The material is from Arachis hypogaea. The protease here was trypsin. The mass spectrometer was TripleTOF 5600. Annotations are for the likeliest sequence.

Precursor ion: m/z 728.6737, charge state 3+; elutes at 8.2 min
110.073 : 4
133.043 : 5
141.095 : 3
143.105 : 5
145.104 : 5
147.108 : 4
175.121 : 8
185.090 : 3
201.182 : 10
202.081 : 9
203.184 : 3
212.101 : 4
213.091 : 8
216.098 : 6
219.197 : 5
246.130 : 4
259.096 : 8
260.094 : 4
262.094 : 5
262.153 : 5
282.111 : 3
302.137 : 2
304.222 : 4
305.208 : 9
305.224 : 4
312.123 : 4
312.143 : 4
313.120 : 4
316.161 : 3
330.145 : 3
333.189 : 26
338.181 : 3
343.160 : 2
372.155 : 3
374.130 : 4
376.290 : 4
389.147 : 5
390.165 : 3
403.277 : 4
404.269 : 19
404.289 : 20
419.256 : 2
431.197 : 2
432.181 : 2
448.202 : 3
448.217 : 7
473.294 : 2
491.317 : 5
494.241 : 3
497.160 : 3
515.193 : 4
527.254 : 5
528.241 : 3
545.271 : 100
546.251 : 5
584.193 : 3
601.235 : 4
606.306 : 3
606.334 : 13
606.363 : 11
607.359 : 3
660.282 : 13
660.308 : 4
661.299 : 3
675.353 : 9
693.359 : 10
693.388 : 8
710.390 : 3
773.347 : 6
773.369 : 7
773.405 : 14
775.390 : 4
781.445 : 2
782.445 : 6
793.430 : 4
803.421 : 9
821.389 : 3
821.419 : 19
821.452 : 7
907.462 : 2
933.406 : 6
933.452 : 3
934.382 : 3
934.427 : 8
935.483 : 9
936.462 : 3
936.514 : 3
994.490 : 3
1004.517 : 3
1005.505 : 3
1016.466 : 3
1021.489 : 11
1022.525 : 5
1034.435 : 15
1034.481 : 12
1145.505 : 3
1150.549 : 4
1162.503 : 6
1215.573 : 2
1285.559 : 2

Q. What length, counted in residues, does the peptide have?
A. Residue count: 17.

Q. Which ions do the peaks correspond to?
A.
- immonium C(cam), 133.043
- y1, 175.121
- internal NS, 202.081
- y4-NH3²⁺, 216.098
- y2, 262.153
- y3-NH3, 316.161
- y3, 333.189
- a1, 376.290
- internal C(cam)LD, 389.147
- b1, 404.289
- y4, 448.217
- b2-H2O, 473.294
- b2, 491.317
- y5-H2O, 527.254
- y5-NH3, 528.241
- y5, 545.271
- b3, 606.334
- y6, 660.282
- b4-H2O, 675.353
- b4, 693.359
- y7, 773.369
- b5-H2O, 803.421
- b5, 821.419
- y8, 933.406
- b6, 935.483
- y9-H2O, 1016.466
- b7, 1022.525
- y10-NH3, 1145.505
- b8, 1150.549
- y10, 1162.503

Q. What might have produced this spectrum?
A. (itraq8)-VSDSQNSQTC(cam)LDPDASR (99%)

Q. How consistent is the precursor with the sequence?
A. The expected m/z is 728.6762, making the error -3.4 ppm.

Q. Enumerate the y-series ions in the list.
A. y1, y2, y3, y4, y5, y6, y7, y8 and y10.

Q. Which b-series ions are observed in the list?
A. b1, b2, b3, b4, b5, b6, b7 and b8.

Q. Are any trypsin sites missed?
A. Missed cleavages: none.